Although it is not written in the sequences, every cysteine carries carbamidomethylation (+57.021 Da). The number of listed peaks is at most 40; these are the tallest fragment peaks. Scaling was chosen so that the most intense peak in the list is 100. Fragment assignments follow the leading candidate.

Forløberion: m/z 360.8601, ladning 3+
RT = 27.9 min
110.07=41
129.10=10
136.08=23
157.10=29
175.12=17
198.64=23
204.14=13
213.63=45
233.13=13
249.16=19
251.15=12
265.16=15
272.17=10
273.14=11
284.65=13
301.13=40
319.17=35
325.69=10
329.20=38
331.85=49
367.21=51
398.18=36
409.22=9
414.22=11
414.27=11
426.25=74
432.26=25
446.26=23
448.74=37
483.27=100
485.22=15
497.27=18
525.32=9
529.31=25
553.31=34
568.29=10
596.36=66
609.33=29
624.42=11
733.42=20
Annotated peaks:
m/z 175.12: y1 +R
m/z 272.17: y2 +P
m/z 329.20: y3 +G
m/z 426.25: y4 +P
m/z 213.63: y4^2
m/z 483.27: y5 +G
m/z 596.36: y6 +L
m/z 733.42: y7 +H
m/z 367.21: y7^2
m/z 448.74: y8^2 +Y
m/z 497.27: y9^2 +P
m/z 331.85: y9^3
m/z 485.22: b4
m/z 409.22: y4-17
m/z 157.10: a2
m/z 251.15: int. HL
m/z 273.14: int. YH-28
m/z 301.13: int. YH
m/z 398.18: int. PYH
m/z 568.29: int. PYHLG
m/z 110.07: H immonium
m/z 136.08: Y immonium
Proposed sequence: SPYHLGPGPR
Match probability: 99%
Calculated monoisotopic mass: 1079.5512 Da | Explained intensity: 70% | Bonds covered: 9 of 9 | From protein: Transferrin receptor protein 2 (TFR2, Q9UP52) | Location: 387-396 | Organism: Homo sapiens | Precursor neutral mass: 1079.558 Da

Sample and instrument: The biological material was derived from Homo sapiens. Dissociation method: HCD.